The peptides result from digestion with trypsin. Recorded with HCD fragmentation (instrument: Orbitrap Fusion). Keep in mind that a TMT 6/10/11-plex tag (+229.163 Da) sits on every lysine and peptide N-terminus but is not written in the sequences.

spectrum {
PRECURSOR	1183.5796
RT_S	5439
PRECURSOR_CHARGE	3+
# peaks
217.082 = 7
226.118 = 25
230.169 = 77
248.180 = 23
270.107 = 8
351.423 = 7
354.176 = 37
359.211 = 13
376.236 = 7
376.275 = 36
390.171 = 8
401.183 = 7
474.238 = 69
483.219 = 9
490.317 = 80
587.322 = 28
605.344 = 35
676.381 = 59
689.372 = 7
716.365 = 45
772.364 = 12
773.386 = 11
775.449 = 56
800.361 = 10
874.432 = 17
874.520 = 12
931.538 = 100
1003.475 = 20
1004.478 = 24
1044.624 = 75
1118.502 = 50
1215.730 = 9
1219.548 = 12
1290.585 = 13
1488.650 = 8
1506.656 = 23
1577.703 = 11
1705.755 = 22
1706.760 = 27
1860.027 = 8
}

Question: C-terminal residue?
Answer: K, that is, lysine.

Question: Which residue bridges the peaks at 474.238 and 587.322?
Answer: For a gap of 113.084, the match is leucine or isoleucine (L/I), with residue mass 113.084.

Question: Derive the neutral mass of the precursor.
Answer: The value is 3547.717 Da, the product of (m/z − 1.00728) and 3.

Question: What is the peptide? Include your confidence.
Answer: EDLEGTEDTASEAQPQQEM(ox)GILGVVADNK
Certainty: confident, 99%
Alternatives: nothing close

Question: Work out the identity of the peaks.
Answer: 217.082 -> internal-DT | 226.118 -> internal-QP | 230.169 -> whole tag | 354.176 -> internal-QPQ | 359.211 -> b1 | 376.275 -> y1 | 474.238 -> b2 | 483.219 -> internal-PQQE | 490.317 -> y2 | 587.322 -> b3 | 605.344 -> y3 | 676.381 -> y4 | 716.365 -> b4 | 773.386 -> b5 | 775.449 -> y5 | 874.432 -> b6 | 874.520 -> y6 | 931.538 -> y7 | 1003.475 -> b7 | 1004.478 -> b7 iso1 | 1044.624 -> y8 | 1118.502 -> b8 | 1219.548 -> b9 | 1290.585 -> b10 | 1488.650 -> b12-H2O | 1506.656 -> b12 | 1577.703 -> b13 | 1705.755 -> b14 | 1706.760 -> b14 iso1

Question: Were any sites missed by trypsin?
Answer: Zero.